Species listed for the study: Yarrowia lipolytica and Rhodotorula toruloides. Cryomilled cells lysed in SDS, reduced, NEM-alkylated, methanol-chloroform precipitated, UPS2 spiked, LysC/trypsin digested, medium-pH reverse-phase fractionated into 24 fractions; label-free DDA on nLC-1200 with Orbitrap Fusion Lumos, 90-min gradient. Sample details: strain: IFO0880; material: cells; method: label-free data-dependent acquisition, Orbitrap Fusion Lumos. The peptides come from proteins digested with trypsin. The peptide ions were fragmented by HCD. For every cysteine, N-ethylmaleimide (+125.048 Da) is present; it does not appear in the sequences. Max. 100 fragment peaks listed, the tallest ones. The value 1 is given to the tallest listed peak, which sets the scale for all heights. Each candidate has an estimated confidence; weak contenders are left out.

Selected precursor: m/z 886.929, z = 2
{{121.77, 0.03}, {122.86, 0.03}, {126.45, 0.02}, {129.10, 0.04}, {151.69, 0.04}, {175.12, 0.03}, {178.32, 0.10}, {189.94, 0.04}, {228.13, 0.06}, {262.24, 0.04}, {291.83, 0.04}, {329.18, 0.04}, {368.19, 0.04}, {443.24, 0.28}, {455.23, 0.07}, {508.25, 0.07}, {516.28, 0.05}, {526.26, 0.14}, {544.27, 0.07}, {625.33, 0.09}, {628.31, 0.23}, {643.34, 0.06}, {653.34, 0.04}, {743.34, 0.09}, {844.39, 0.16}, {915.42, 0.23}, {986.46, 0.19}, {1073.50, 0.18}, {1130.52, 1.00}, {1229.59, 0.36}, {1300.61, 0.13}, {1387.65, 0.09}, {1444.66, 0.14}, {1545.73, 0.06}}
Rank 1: GVATGSAVGSAATDGGAPGGGR, 99%
Mods: none; Elemental formula: C70H117N25O29; Monoisotopic mass: 1771.8449 Da; Share of listed intensity explained: 90%; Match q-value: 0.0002; From protein: BY PROTMAP: gi|472588383|gb|EMS25855.1| zinc finger, C2H2-type domain containing protein [Rhodosporidium toruloides NP11] gi|647396175|emb|CDR38198.1| RHTO0S03e05622g1_1 [Rhodosporidium toruloides] (FGENESH: predicted gene_1.638, A0A0K3C855); Location: 396-417; Protein's organism: Rhodotorula toruloides; Precursor neutral mass: 1771.843 Da
Ion assignments: a(2) at 129.10, y(1) at 175.12, b(3) at 228.13, b(4) at 329.18, b(5)-H2O at 368.19, y(5) at 443.24, b(6)-H2O at 455.23, a(7) at 516.28, b(7)-H2O at 526.26, b(7) at 544.27, b(8)-H2O at 625.33, y(8) at 628.31, b(8) at 643.34, y(9) at 743.34, y(10) at 844.39, y(11) at 915.42, y(12) at 986.46, y(13) at 1073.50, y(14) at 1130.52, y(15) at 1229.59, y(16) at 1300.61, y(17) at 1387.65, y(18) at 1444.66, y(19) at 1545.73